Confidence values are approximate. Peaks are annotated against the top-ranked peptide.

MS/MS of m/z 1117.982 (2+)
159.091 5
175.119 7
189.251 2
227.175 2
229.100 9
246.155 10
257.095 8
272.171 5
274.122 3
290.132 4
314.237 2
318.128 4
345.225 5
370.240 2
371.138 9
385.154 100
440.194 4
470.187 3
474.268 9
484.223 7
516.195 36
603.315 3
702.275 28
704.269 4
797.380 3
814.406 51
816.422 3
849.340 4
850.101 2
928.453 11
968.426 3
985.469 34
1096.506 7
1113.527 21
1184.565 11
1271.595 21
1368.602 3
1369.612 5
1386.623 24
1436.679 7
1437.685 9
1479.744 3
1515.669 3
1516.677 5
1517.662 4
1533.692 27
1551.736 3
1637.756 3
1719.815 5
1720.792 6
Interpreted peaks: 159.091 = Imm-W, 175.119 = y1, 229.100 = a2, 246.155 = y2, 257.095 = b2, 290.132 = int. MW-CO, 318.128 = int. MW, 345.225 = y3, 385.154 = b3, 470.187 = int. PNEE, 474.268 = y4, 516.195 = b4, 603.315 = y5, 702.275 = b5, 797.380 = y7-NH3, 814.406 = y7, 849.340 = b6, 928.453 = y8, 985.469 = y9, 1096.506 = y10-NH3, 1113.527 = y10, 1184.565 = y11, 1271.595 = y12, 1368.602 = y13-H2O, 1369.612 = y13-H2O iso1, 1386.623 = y13, 1515.669 = y14-H2O, 1516.677 = y14-NH3, 1533.692 = y14
Hits: {"C(pyrocam)IQMWFDSAQGNPNEEVAR": "leaning, 75%", "anything else": "doubtful, 25%"}

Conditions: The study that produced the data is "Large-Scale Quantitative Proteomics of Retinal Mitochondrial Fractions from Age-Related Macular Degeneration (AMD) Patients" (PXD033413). Sample source (organism): Homo sapiens. The sample: material: retinal pigment epithelium, organelle-enriched fraction; clinical group: early AMD (Minnesota Grading System stage 2). For digestion, trypsin was used. The mass spectrometer was Orbitrap Fusion Lumos.